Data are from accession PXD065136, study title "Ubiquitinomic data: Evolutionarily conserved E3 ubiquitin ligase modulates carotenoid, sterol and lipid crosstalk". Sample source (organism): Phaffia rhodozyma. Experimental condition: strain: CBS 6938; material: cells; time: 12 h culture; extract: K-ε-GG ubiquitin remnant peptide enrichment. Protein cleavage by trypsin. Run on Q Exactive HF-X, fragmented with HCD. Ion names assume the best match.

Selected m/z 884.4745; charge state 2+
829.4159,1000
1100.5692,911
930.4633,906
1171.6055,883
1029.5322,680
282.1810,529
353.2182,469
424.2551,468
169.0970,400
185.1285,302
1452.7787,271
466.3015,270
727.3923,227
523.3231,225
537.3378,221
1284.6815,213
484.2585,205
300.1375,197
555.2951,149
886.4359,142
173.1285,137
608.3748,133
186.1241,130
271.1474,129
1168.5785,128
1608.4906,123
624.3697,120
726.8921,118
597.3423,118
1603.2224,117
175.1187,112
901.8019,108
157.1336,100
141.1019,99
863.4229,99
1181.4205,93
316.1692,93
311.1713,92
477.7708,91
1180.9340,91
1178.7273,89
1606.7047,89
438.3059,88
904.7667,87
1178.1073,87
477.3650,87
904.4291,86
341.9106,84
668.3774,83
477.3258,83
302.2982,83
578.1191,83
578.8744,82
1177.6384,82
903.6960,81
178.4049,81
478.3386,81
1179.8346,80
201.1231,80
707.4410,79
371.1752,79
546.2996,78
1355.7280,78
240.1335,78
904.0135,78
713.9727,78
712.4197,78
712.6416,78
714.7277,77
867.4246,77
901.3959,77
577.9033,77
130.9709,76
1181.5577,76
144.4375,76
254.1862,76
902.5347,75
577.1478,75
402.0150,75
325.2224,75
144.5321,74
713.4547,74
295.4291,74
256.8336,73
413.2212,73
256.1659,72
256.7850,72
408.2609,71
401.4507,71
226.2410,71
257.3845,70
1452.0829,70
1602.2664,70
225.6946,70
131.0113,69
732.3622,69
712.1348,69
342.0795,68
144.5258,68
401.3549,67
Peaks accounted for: 175.1187 = y1, 546.2996 = y3, 732.3622 = y5, 829.4159 = y6, 930.4633 = y7, 1029.5322 = y8, 1100.5692 = y9, 1171.6055 = y10, 1284.6815 = y11, 1355.7280 = y12, 1452.7787 = y13, 726.8921 = y13^2, 185.1285 = b2, 316.1692 = b3, 413.2212 = b4, 484.2585 = b5, 597.3423 = b6, 668.3774 = b7, 157.1336 = a2, 141.1019 = int PA-CO, 169.0970 = int PA, 173.1285 = int VT-CO, 201.1231 = int VT, 256.1659 = int ALA, 282.1810 = int PAL, 300.1375 = int AMP, 353.2182 = int PALA, 371.1752 = int AMPA, 424.2551 = int PALAA, 523.3231 = int PALAAV
Top candidate: LAMPALAAVTPGEK(gg)ER 99%
PTMs: a diglycine remnant of ubiquitin on K14
Formula: C76H130N22O24S
Calculated monoisotopic mass: 1766.9349 Da
Bonds covered: 12 of 15
Source protein: non-specific serine/threonine protein kinase (A0A0F7ST32)
Position in protein: 1097-1112
Taxon: Phaffia rhodozyma
Observed mass: 1766.934 Da
Stretches of unproven order: L1-A2, G12-E13, K14-E15